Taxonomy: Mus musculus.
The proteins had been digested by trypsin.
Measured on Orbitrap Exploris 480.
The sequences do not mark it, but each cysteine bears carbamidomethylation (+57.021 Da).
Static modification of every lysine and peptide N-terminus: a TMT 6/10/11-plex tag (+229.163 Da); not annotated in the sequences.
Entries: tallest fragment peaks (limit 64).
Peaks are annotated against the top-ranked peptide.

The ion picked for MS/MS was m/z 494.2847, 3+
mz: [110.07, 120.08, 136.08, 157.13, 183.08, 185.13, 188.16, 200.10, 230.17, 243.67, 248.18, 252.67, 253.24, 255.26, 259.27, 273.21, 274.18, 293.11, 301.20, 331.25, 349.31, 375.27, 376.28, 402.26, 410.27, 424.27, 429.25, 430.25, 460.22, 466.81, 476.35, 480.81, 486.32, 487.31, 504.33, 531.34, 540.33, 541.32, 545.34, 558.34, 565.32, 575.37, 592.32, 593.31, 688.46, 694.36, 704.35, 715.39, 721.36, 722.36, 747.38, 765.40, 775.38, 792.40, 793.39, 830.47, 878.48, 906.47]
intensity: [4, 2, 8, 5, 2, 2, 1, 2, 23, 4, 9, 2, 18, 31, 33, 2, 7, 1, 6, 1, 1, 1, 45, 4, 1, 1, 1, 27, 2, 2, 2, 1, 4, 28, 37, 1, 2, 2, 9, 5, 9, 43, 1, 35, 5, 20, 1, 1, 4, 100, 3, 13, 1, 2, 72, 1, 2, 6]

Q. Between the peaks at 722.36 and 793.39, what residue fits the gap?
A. They sit 71.03 apart, and that matches alanine (A) (residue mass 71.04).

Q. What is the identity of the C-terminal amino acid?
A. K, that is, lysine.

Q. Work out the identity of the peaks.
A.
- 136.08: immonium Y
- 157.13: internal AL-CO
- 185.13: internal AL
- 200.10: internal AQ
- 230.17: tag ion
- 252.67: y2++
- 273.21: a1
- 293.11: internal Q[Deamidated]Y
- 301.20: b1
- 376.28: y1
- 402.26: a2
- 430.25: b2
- 486.32: y2-H2O
- 487.31: y2-NH3
- 504.33: y2
- 558.34: y3-NH3
- 565.32: a3
- 575.37: y3
- 593.31: b3
- 688.46: y4
- 694.36: a4
- 704.35: b4-H2O
- 722.36: b4
- 765.40: a5
- 775.38: b5-H2O
- 793.39: b5
- 878.48: a6
- 906.47: b6

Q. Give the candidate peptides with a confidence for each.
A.
1. AQ[Deamidated]YEALAQK (confidence 0.99)